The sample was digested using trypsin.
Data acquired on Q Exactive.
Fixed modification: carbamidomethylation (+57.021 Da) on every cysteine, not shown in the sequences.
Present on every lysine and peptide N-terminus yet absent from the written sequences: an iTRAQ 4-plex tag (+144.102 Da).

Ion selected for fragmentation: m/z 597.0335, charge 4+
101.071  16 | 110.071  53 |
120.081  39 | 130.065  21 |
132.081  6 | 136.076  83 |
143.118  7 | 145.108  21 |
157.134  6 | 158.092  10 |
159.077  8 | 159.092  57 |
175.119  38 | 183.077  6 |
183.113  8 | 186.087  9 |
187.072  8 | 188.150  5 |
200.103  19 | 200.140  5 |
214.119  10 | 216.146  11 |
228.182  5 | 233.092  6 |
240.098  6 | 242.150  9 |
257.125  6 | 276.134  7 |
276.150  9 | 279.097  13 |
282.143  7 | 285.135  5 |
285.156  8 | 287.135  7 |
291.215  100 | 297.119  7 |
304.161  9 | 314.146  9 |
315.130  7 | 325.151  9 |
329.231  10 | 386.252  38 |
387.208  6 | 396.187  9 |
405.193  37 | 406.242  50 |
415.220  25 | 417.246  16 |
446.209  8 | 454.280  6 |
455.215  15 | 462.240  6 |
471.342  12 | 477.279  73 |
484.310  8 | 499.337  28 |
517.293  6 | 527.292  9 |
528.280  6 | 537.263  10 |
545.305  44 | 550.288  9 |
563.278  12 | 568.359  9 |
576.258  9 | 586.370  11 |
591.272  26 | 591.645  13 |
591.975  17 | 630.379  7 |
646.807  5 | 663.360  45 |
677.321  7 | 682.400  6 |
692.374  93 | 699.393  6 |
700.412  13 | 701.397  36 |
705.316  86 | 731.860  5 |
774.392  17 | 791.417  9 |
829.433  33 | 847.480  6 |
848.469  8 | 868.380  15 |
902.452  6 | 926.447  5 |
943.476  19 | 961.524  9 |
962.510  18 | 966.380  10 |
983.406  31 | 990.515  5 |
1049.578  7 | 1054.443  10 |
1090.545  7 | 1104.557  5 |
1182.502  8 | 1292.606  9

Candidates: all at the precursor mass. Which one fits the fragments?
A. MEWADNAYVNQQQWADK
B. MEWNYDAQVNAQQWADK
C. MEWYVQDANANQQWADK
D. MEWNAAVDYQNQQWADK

Answer B: MEWNYDAQVNAQQWADK. For the b and y ions, the match counts are 8 for A, 15 for B, 9 for C and 9 for D.

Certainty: very high, 99%
Fragment ions:
291.22: y1
705.32: b4
136.08: imm(Y)
477.28: y3
159.09: imm(W)
406.24: y2
663.36: y4
405.19: b2
983.41: b6
591.27: b3
145.11: tag ion
200.10: internal AQ
774.39: y5-NH3
101.07: imm(Q)
868.38: b5
279.10: internal YD
563.28: a3
158.09: internal NA-CO
214.12: internal VN
966.38: b6-NH3
1054.44: b7
791.42: y5
276.15: b1
314.15: internal NAQ
186.09: internal NA
187.07: internal DA
159.08: internal DA-CO
1182.50: b8
285.16: internal VNA
315.13: internal DAQ
677.32: a4
902.45: y6-NH3
257.13: internal QQ
387.21: y5-H2O^2+
1104.56: y8
990.52: y7